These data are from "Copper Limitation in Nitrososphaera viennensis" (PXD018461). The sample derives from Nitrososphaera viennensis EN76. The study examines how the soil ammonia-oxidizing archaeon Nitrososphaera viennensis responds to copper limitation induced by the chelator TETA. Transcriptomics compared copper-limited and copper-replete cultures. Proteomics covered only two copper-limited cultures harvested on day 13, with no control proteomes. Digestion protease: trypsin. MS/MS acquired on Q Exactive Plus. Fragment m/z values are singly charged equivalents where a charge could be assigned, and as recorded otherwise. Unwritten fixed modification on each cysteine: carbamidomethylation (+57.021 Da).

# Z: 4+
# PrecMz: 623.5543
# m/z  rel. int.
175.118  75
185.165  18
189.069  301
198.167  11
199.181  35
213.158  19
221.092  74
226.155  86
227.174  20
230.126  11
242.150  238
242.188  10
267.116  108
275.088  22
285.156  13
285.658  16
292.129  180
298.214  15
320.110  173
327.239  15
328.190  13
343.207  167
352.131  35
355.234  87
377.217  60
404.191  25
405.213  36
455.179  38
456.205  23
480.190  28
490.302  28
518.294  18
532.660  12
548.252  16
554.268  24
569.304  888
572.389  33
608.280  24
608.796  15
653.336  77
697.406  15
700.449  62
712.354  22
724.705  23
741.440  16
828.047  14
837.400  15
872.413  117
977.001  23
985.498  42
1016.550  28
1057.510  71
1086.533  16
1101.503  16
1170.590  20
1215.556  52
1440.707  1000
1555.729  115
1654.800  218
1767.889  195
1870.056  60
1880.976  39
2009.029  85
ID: MGMYGALIVDPKDDSNSKPEPAR - near certain
Mods: none; Precursor mass error: -0.1 ppm; Matched intensity: 81%; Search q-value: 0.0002; Organism: Nitrososphaera viennensis
Matched peaks: y1 175.118, internal IV-CO 185.165, b2 189.069, internal LI-CO 199.181, internal IV 213.158, internal YG 221.092, internal PK 226.155, internal LI 227.174, internal GAL 242.150, y5++ 285.156, internal YGA 292.129, internal ALI 298.214, b3 320.110, y3 343.207, internal GMY 352.131, internal GALI 355.234, internal YGAL 405.213, internal DPKD 456.205, y5 569.304, y11++ 608.280, y6 697.406, y13-NH3++ 712.354, y20+++ 724.705, b8 837.400, y9 985.498, y20++ 1086.533, y11 1215.556, y13 1440.707, y14 1555.729, y15 1654.800, y16 1767.889, y17 1880.976, y19 2009.029